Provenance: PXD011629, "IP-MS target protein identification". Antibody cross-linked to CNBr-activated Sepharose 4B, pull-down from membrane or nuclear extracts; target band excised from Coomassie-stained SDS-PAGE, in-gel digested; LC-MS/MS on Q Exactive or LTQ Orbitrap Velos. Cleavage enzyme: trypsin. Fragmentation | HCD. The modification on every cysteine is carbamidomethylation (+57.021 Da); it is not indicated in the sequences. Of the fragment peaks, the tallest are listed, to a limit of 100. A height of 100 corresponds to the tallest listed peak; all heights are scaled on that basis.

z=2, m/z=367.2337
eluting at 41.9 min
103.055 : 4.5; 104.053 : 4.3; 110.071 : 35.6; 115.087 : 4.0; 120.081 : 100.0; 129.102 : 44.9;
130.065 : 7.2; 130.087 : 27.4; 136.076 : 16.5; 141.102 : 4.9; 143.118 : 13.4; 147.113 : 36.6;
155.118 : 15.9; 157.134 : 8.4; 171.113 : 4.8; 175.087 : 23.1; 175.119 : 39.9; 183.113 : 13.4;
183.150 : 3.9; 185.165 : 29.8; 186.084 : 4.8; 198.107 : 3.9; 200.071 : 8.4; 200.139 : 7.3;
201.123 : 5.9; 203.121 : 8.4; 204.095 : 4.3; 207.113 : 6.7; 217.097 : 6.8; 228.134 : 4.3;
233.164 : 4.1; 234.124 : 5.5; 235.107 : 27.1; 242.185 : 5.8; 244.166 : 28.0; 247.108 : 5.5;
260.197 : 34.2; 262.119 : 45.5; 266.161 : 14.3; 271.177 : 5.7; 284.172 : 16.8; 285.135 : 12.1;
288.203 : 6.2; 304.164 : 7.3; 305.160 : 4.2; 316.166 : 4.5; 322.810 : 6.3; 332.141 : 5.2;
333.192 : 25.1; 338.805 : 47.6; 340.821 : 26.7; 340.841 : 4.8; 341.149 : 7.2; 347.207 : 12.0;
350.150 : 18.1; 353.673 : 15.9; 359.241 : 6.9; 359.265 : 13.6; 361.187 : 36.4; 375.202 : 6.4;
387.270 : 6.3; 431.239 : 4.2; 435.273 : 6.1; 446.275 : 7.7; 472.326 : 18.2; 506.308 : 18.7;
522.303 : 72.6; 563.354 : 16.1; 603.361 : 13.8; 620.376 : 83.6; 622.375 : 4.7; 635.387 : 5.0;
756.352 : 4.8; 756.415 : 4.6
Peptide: LGGFVLK - 99%
Modified residues: none | Calculated monoisotopic mass: 732.4534 Da | Precursor mass error: -0.8 ppm | Matched intensity: 41% | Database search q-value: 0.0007 | Protein: Sacsin (SACS, Q9NZJ4) | Neutral mass: 732.453 Da | Residues the ladder does not order: none
Labelled peaks: 147.113 [y1], 260.197 [y2], 359.265 [y3], 563.354 [y5], 620.376 [y6], 171.113 [b2], 228.134 [b3], 375.202 [b4], 129.102 [y1-H2O], 130.087 [y1-NH3], 242.185 [y2-H2O], 143.118 [a2], 200.139 [a3], 347.207 [a4], 262.119 [internal-GGF], 304.164 [internal-GFV], 361.187 [internal-GGFV], 120.081 [imm. F]